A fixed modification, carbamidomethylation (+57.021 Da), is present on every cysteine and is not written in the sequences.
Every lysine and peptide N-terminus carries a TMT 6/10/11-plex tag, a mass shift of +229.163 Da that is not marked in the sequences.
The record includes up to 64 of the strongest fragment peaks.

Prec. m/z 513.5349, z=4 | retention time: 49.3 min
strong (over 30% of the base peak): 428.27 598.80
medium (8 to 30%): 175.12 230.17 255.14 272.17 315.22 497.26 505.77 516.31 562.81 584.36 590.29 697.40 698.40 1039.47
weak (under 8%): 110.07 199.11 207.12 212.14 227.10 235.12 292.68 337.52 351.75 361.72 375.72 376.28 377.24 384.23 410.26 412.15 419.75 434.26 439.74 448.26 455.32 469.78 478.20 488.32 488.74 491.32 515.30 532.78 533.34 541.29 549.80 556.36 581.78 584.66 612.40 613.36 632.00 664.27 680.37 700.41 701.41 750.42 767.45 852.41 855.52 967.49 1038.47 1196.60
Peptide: FRPHQDADPEKPR (confidence 99%)
Elemental formula: C85[13C]8H145N25[15N]2O25
Theoretical neutral mass: 2050.1114 Da
Precursor mass error: -0.4 ppm
Bonds covered: 10 of 12
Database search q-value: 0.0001
Residues whose order the peaks leave open: P3-H4, P9-E10
Marked peaks:
| m/z | ion |
|---|---|
| 110.07 | Imm-H |
| 175.12 | y1 |
| 199.11 | int PE-28 |
| 207.12 | int PH-28 |
| 227.10 | int PE |
| 230.17 | whole tag |
| 235.12 | int PH |
| 255.14 | y2-17 |
| 272.17 | y2 |
| 315.22 | y3^2+ |
| 337.52 | b6^3+ |
| 375.72 | b4-17^2+ |
| 377.24 | b1 |
| 384.23 | b4^2+ |
| 419.75 | y5-17^2+ |
| 428.27 | y5^2+ |
| 439.74 | b5-17^2+ |
| 448.26 | b5^2+ |
| 455.32 | int KP |
| 478.20 | int PHQD |
| 497.26 | b6-17^2+ |
| 505.77 | b6^2+ |
| 516.31 | b2-17 |
| 532.78 | b7-17^2+ |
| 533.34 | b2 |
| 541.29 | b7^2+ |
| 584.36 | int PEK |
| 590.29 | b8-17^2+ |
| 598.80 | b8^2+ |
| 612.40 | y3-17 |
| 613.36 | b3-17 |
| 664.27 | int PHQDAD |
| 750.42 | b4-17 |
| 767.45 | b4 |
| 855.52 | y5 |
| 1196.60 | b8 |

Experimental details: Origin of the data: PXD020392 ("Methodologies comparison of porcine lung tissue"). Organism(s): Sus scrofa domesticus. Sample details: material: lung tissue; tmt mix: control and hydrogen sulfide inhalation lung samples; fraction: fraction 4. Digested with trypsin. Note that the data were acquired on Orbitrap Fusion Lumos with HCD fragmentation.